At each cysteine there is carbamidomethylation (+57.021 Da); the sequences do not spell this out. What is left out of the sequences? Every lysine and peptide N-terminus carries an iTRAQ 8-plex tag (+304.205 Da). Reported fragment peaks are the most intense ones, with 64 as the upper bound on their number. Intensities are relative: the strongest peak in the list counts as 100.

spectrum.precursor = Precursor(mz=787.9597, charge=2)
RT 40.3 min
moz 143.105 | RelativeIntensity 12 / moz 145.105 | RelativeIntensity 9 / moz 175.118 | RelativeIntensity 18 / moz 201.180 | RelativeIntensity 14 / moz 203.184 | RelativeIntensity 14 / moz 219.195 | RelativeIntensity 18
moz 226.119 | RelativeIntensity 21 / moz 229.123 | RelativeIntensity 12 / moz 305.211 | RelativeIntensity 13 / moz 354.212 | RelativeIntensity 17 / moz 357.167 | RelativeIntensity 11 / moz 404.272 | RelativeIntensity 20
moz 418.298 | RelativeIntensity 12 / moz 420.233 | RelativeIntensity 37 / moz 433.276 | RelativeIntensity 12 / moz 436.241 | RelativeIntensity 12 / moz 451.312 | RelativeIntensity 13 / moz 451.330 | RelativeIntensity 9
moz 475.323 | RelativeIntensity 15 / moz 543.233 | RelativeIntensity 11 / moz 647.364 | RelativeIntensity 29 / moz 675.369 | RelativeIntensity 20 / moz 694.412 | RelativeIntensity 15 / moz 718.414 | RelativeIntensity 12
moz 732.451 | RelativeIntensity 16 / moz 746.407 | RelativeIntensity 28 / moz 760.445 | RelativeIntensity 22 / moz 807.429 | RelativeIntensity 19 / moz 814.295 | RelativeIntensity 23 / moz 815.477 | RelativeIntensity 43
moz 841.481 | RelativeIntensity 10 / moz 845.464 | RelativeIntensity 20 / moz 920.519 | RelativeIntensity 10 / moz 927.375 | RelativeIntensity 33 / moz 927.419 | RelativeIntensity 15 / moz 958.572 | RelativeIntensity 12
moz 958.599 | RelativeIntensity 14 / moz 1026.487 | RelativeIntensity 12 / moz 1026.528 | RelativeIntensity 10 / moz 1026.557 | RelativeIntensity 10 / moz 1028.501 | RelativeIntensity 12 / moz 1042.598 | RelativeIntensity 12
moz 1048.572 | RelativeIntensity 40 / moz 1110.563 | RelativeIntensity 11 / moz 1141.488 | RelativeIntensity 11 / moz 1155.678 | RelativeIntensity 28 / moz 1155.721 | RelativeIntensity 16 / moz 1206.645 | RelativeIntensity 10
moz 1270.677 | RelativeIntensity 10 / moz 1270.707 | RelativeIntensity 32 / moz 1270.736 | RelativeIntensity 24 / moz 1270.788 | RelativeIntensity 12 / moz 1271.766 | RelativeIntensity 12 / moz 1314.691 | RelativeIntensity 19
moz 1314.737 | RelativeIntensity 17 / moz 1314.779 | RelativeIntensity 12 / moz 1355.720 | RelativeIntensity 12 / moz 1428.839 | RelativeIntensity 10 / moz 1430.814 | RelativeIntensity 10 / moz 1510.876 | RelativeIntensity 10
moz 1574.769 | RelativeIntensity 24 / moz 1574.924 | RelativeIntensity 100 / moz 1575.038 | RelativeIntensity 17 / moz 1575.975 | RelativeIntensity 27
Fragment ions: 175.118 is y1, 305.211 is cleaved tag, 354.212 is y3-NH3, 420.233 is b1, 647.364 is b3, 718.414 is y6, 732.451 is a4, 760.445 is b4, 815.477 is y7, 1042.598 is y9, 1155.678 is y10
Proposed peptide: DLNLPVTFPVR [99%]
Mods: only the fixed ones | Molecular formula: C66[13C]7H119N18[15N]O19 | Calculated monoisotopic mass: 1573.9135 Da | Intensity explained: 21% | Bond coverage: 6 of 10 | Order not fixed by the main ion series: V6-V10

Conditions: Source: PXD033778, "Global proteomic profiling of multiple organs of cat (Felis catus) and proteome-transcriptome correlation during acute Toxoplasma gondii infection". This sample is of Felis catus origin. The proteins underwent trypsin digestion. Acquired on TripleTOF 5600.